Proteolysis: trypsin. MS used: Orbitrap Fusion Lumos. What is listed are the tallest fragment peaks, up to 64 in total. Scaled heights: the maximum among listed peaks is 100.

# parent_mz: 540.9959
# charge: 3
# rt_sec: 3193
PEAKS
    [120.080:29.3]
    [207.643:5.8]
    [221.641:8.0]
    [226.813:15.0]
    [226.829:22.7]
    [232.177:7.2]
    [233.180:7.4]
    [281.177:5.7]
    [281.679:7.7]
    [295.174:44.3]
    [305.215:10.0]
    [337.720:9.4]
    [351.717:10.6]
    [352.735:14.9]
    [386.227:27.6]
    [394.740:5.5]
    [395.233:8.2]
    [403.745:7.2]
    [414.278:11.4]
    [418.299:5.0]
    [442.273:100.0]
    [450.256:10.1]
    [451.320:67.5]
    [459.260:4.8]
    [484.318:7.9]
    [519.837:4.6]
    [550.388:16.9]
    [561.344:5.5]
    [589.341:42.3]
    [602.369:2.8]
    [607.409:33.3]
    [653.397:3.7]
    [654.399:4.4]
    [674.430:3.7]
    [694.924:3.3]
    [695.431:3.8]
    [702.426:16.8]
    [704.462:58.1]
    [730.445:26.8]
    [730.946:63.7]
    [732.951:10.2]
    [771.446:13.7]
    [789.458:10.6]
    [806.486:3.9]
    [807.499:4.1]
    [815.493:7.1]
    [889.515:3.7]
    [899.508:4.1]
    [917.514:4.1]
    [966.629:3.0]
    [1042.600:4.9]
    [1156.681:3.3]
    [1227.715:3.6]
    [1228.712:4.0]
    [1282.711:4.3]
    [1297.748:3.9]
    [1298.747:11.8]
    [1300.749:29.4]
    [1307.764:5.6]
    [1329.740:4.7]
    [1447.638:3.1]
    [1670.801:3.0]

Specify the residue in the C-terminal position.
K = lysine.

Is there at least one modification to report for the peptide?
Yes. Reportable: a TMTpro tag on the N-terminus and a TMTpro tag on K9.

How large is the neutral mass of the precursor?
It is 1619.966 Da, since (m/z − 1.00728) × 3 gives that value.

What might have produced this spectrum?
[TMTpro]-HFLSQPGVK[TMTpro]
Probability correct: 0.99
Not ruled out: nothing close

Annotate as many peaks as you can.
{"imm(F)": 120.08, "b1^2+": 221.64, "b2^2+": 295.17, "intact tag": 305.22, "b3^2+": 351.72, "y4^2+": 352.74, "b4-H2O^2+": 386.23, "b4^2+": 395.23, "a1": 414.28, "b1": 442.27, "b5-H2O^2+": 450.26, "y1": 451.32, "b5^2+": 459.26, "y2": 550.39, "a2": 561.34, "b2": 589.34, "y3": 607.41, "a3": 674.43, "b3": 702.43, "y4": 704.46, "b4-H2O": 771.45, "b4": 789.46, "y5-NH3": 815.49, "a5": 889.52, "b5-H2O": 899.51, "b5": 917.51}

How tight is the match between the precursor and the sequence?
Compared with the calculated m/z (540.9954), the error amounts to +0.9 ppm.

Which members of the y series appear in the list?
y1, y2, y3 and y4.